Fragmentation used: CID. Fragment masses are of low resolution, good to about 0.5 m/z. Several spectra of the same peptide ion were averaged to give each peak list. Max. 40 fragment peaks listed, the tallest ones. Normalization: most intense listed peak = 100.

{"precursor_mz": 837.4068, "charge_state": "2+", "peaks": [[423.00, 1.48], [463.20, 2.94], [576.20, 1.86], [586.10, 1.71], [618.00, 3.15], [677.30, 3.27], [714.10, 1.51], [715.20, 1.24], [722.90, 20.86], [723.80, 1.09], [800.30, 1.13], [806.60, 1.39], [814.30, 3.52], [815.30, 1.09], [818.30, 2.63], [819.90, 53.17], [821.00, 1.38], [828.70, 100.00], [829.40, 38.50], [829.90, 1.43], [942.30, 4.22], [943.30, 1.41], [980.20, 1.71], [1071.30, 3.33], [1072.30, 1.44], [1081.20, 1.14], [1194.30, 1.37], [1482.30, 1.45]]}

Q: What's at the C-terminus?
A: Residue: arginine (R).

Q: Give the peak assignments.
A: 463.20: y4, 576.20: y5 +L, 677.30: y6 +T, 814.30: y7 +H, 942.30: y8 +Q, 1071.30: y9 +E, 618.00: y10++ +Y, 722.90: y12++ +PL, 828.70: parent-H2O++, 815.30: y7 M+1, 943.30: y8 M+1, 1072.30: y9 M+1

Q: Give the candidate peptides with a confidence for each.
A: QTPLYEQHTLC(cam)GAR [99%]